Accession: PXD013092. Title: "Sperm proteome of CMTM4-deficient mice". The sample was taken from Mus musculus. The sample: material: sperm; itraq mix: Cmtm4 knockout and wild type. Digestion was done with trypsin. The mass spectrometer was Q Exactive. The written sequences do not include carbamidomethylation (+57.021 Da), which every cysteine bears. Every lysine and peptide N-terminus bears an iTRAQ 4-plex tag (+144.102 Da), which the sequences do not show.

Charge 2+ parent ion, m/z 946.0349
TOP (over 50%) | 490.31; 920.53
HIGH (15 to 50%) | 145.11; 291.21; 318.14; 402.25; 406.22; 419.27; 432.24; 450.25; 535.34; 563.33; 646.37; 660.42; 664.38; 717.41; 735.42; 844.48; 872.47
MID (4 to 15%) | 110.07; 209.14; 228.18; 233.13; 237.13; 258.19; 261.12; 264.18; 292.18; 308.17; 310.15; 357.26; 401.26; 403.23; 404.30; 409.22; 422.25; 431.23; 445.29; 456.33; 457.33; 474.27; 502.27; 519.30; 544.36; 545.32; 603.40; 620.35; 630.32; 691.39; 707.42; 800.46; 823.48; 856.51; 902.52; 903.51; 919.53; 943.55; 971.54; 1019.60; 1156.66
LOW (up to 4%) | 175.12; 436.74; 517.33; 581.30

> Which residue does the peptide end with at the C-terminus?
Lysine, i.e. K.

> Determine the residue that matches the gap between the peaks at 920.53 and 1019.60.
Observed difference: 99.07. Matching residue: valine (V). Residue mass: 99.07.

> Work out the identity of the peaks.
y1+ +K 291.21; y2+ +Q 419.27; y3+ +A 490.31; y4+ +I 603.40; y5+ +G 660.42; y6+ +Y 823.48; y7+ +P 920.53; y8+ +V 1019.60; y9+ +H 1156.66; b1+ +F 292.18; b3+ +GT 450.25; b4+ +I 563.33; b5+ +T 664.38; b6+ +A 735.42; b7+ +H 872.47; b7++ 436.74; b8+ +V 971.54; y2-H2O+ 401.26; y2-NH3+ 402.25; y7-NH3+ 903.51; b3-H2O+ 432.24; b4-H2O+ 545.32; b5-H2O+ 646.37; b6-H2O+ 717.41; a1+ 264.18; a3+ 422.25; a4+ 535.34; a6+ 707.42; a7+ 844.48; a8+ 943.55; int HV-CO 209.14; int PY-CO 233.13; int HV 237.13; int PY 261.12; int AHV 308.17; int TAH 310.15; int PYG 318.14; int TAHV 409.22; int PYGI 431.23; int PYGIA 502.27; int PYGIAQ 630.32; imm. H 110.07; whole tag 145.11

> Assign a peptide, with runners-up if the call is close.
  FGTITAHVPYGIAQK: very high, 99%

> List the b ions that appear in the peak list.
b1, b3, b4, b5, b6, b7 and b8.